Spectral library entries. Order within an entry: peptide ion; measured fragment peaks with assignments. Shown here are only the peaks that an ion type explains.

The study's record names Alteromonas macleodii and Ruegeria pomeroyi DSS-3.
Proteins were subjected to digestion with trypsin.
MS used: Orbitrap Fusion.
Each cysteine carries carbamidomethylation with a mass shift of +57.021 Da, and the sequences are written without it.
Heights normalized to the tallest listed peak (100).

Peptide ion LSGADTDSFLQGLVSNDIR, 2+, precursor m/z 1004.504
m/z 173.128 intensidad 8 (a(2))
m/z 175.119 intensidad 26 (y(1))
m/z 183.113 intensidad 6 (b(2)-H2O)
m/z 199.071 intensidad 4 (int. DT-H2O)
m/z 201.123 intensidad 12 (b(2))
m/z 216.098 intensidad 8 (int. SGA)
m/z 217.082 intensidad 8 (int. DT)
m/z 235.108 intensidad 4 (int. SF)
m/z 240.134 intensidad 18 (b(3)-H2O)
m/z 244.092 intensidad 8 (int. GAD)
m/z 258.145 intensidad 11 (b(3))
m/z 271.175 intensidad 4 (y(2)-NH3)
m/z 288.203 intensidad 100 (y(2))
m/z 299.171 intensidad 4 (int. LQG)
m/z 301.187 intensidad 10 (a(4))
m/z 329.182 intensidad 8 (b(4))
m/z 331.125 intensidad 20 (int. SGAD)
m/z 348.192 intensidad 4 (int. SFL)
m/z 403.230 intensidad 8 (y(3))
m/z 426.196 intensidad 3 (b(5)-H2O)
m/z 444.210 intensidad 11 (b(5))
m/z 517.271 intensidad 12 (y(4))
m/z 527.246 intensidad 6 (b(6)-H2O)
m/z 545.255 intensidad 5 (b(6))
m/z 587.281 intensidad 5 (y(5)-NH3)
m/z 604.304 intensidad 62 (y(5))
m/z 642.272 intensidad 5 (b(7)-H2O)
m/z 660.282 intensidad 8 (b(7))
m/z 703.373 intensidad 42 (y(6))
m/z 729.304 intensidad 5 (b(8)-H2O)
m/z 747.314 intensidad 4 (b(8))
m/z 816.459 intensidad 13 (y(7))
m/z 873.478 intensidad 93 (y(8))
m/z 876.369 intensidad 10 (b(9)-H2O)
m/z 894.379 intensidad 7 (b(9))
m/z 983.531 intensidad 7 (y(9)-H2O)
m/z 984.511 intensidad 21 (y(9)-NH3)
m/z 989.462 intensidad 4 (b(10)-H2O)
m/z 1001.536 intensidad 62 (y(9))
m/z 1097.599 intensidad 4 (y(10)-NH3)
m/z 1114.621 intensidad 60 (y(10))
m/z 1261.689 intensidad 25 (y(11))
m/z 1331.698 intensidad 4 (y(12)-NH3)
m/z 1348.720 intensidad 34 (y(12))
m/z 1446.717 intensidad 4 (y(13)-NH3)
m/z 1463.747 intensidad 22 (y(13))
m/z 1564.791 intensidad 17 (y(14))
m/z 1679.828 intensidad 14 (y(15))
Certainty: very strong

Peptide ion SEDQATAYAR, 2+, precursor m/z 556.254
m/z 158.092 intensidad 5 (y(1)-NH3)
m/z 175.119 intensidad 48 (y(1))
m/z 189.087 intensidad 97 (a(2))
m/z 199.071 intensidad 8 (b(2)-H2O)
m/z 217.082 intensidad 80 (b(2))
m/z 227.066 intensidad 12 (int. ED-H2O)
m/z 229.129 intensidad 15 (y(2)-NH3)
m/z 244.093 intensidad 35 (int. DQ)
m/z 245.076 intensidad 6 (int. ED)
m/z 246.156 intensidad 20 (y(2))
m/z 314.098 intensidad 5 (b(3)-H2O)
m/z 332.109 intensidad 26 (b(3))
m/z 392.194 intensidad 8 (y(3)-NH3)
m/z 409.219 intensidad 25 (y(3))
m/z 480.257 intensidad 52 (y(4))
m/z 581.305 intensidad 94 (y(5))
m/z 652.340 intensidad 100 (y(6))
m/z 763.374 intensidad 27 (y(7)-NH3)
m/z 780.402 intensidad 48 (y(7))
m/z 878.403 intensidad 16 (y(8)-NH3)
m/z 895.424 intensidad 68 (y(8))
Certainty: very strong

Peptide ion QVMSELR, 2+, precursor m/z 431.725
m/z 158.092 intensidad 18 (y(1)-NH3)
m/z 175.119 intensidad 86 (y(1))
m/z 191.085 intensidad 5 (int. MS-CO)
m/z 200.139 intensidad 32 (a(2))
m/z 210.124 intensidad 24 (b(2)-H2O)
m/z 215.139 intensidad 9 (int. EL-CO)
m/z 217.082 intensidad 9 (int. SE)
m/z 219.079 intensidad 5 (int. MS)
m/z 228.134 intensidad 7 (b(2))
m/z 243.134 intensidad 5 (int. EL)
m/z 271.176 intensidad 16 (y(2)-NH3)
m/z 288.203 intensidad 83 (y(2))
m/z 330.110 intensidad 6 (int. MSE-H2O)
m/z 348.122 intensidad 6 (int. MSE)
m/z 417.246 intensidad 24 (y(3))
m/z 422.721 intensidad 30 (p-H2O++)
m/z 486.266 intensidad 6 (y(4)-H2O)
m/z 487.252 intensidad 5 (y(4)-NH3)
m/z 504.278 intensidad 84 (y(4))
m/z 557.237 intensidad 6 (b(5)-H2O)
m/z 617.307 intensidad 6 (y(5)-H2O)
m/z 618.297 intensidad 6 (y(5)-NH3)
m/z 635.318 intensidad 100 (y(5))
m/z 734.388 intensidad 9 (y(6))
Certainty: very strong